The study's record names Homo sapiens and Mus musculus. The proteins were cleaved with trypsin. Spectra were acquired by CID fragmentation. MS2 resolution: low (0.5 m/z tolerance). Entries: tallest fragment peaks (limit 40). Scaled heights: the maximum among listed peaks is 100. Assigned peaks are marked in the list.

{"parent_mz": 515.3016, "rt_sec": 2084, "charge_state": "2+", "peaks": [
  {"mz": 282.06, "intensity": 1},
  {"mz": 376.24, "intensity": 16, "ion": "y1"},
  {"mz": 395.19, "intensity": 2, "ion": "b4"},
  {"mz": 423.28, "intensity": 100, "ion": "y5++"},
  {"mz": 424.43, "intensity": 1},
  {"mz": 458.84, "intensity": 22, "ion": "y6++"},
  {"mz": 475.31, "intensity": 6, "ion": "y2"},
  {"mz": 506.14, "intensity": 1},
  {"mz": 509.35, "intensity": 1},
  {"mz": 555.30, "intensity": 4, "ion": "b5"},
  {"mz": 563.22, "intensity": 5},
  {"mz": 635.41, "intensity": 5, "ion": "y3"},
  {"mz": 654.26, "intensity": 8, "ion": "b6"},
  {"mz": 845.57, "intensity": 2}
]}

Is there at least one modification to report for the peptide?
Yes (acetylation on the N-terminus, carbamidomethylation on C5 and a TMT 6/10/11-plex tag on K7).

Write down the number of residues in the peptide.
The peptide is 7 residues long.

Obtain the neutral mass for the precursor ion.
1028.589 Da = 2 × (m/z − 1.00728).

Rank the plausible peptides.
{"(ac)-AAPLC(cam)VK(tmt)": "99%"}